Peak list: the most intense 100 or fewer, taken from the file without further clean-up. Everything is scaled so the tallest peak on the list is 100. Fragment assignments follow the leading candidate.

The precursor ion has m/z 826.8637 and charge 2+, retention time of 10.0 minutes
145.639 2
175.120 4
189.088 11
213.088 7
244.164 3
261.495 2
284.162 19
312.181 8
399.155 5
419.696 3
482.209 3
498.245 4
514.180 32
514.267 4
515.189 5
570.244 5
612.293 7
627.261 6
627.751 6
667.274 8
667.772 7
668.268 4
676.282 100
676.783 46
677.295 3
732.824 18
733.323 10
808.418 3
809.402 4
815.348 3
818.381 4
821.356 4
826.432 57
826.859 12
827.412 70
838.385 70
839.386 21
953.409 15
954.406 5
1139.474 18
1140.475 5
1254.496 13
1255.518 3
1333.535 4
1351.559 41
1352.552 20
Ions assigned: 175.120 (y_1 +R) | 312.181 (y_2 +H) | 498.245 (y_4 +GE) | 612.293 (y_5 +N) | 838.385 (y_7 +PE) | 419.696 (y_7++) | 953.409 (y_8 +D) | 1139.474 (y_10 +GE) | 570.244 (y_10++) | 1254.496 (y_11 +D) | 627.751 (y_11++) | 1351.559 (y_12 +P) | 676.282 (y_12++) | 732.824 (y_13++ +L) | 189.088 (b_2 +TS) | 815.348 (b_8) | 821.356 (y_7-NH3) | 1333.535 (y_12-H2O) | 667.274 (y_12-H2O++) | 284.162 (b_3-H2O) | 213.088 (internal PD) | 399.155 (internal PDGE) | 514.180 (internal PDGED) | 667.772 (y_12-H2O++ M+1) | 668.268 (y_12-H2O++ M+2) | 676.783 (y_12++ M+1) | 733.323 (y_13++ M+1) | 839.386 (y_7 M+1) | 954.406 (y_8 M+1) | 1140.475 (y_10 M+1) | 1352.552 (y_12 M+1)
Call: TSLPDGEDPENGEHR
Estimated confidence: 99%
Formula: C66H101N21O29; Monoisotopic mass: 1651.7074 Da; Mass error: +3.3 ppm; Intensity explained: 74%; From protein: RNAP delta factor (DEACI_0385, A0A8S0W1R3); Position in protein: 104-118; Protein's organism: Acididesulfobacillus acetoxydans; Order not shown by the fragments: T1-S2, G6-E7, P9-E10, G12-E13

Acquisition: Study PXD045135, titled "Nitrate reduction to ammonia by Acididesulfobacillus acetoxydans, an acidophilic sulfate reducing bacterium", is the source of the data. The sample material stems from Acididesulfobacillus acetoxydans. Sample conditions: strain: DSM 29876; material: cells; medium: anoxic basal medium with glycerol and yeast extract; time: mid-exponential phase; treatment: nitrate as electron acceptor (20 mM nitrate). The digest was prepared with trypsin. For these measurements the instrument was Orbitrap Exploris 480 and fragmentation was done by HCD.